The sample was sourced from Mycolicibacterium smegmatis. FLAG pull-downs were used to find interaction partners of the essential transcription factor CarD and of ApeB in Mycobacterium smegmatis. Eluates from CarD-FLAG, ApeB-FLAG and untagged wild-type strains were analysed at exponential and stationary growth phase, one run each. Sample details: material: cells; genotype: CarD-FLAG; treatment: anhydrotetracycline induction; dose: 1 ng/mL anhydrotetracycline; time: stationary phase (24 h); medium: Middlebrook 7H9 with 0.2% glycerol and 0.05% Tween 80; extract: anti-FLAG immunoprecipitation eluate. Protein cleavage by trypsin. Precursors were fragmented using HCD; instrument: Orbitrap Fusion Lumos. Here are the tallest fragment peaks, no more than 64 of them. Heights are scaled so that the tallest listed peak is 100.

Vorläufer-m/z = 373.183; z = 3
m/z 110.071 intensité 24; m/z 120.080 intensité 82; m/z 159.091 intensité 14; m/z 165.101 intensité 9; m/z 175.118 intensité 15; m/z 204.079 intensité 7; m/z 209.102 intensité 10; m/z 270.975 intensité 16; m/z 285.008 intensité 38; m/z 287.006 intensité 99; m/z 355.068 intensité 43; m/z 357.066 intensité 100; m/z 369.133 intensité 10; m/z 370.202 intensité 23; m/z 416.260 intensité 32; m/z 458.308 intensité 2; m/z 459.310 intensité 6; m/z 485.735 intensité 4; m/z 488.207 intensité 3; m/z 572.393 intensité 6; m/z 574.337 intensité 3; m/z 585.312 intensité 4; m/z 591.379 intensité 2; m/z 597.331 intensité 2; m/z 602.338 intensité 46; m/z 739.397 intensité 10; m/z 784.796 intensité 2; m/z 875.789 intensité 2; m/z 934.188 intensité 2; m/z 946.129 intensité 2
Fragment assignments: 110.071 immonium H; 120.080 immonium F; 159.091 immonium W; 175.118 y1; 209.102 AH internal; 369.133 C(+57.02)AH internal; 370.202 y6^2; 416.260 y4; 485.735 y8^2; 585.312 y5-NH3; 602.338 y5; 739.397 y6
Sequence: FC(+57.02)AHWGLAR (prob. 99%)
Modified residues: carbamidomethylation on C2 | Theoretical neutral mass: 1116.5287 Da | Matched intensity: 44% | Cleavages seen: 5 of 8 | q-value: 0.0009 | Measured neutral mass: 1116.527 Da | Residues the ladder does not order: C2-A3, G6-A8